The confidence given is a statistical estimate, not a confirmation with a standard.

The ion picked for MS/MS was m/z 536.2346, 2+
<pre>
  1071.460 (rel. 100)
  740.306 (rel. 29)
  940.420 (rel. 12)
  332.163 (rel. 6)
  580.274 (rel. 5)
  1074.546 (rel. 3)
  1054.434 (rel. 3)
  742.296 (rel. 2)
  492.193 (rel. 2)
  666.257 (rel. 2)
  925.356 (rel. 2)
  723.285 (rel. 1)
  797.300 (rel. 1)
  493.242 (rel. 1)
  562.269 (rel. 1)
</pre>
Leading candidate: MK[Lactyl]C[Carbamidomethyl]SSMQK
Estimated confidence: 75%
Assigned peaks: 493.242 is y4 | 580.274 is y5 | 740.306 is y6 | 940.420 is y7 | 332.163 is b2 | 492.193 is b3 | 666.257 is b5 | 797.300 is b6 | 925.356 is b7 | 562.269 is y5-H2O | 1071.460 is precursor

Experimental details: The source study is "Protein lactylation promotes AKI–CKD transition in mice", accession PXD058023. The material is from Mus musculus. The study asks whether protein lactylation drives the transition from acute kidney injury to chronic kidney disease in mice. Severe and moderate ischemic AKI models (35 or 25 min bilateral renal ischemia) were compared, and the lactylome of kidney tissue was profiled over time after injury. Kidney tissue ground in liquid nitrogen and lysed in 8 M urea with deacetylase inhibitors (NAM, TSA). Proteins reduced with DTT, alkylated with iodoacetamide and digested with trypsin. Lactyl-lysine peptides enriched, analysed by LC-MS/MS on a timsTOF Pro. The sample: material: kidney. Cleaved with trypsin. Acquisition was done on timsTOF Pro. These are deconvoluted peaks, so an ion of higher charge, the precursor included, can appear at its 1+ m/z.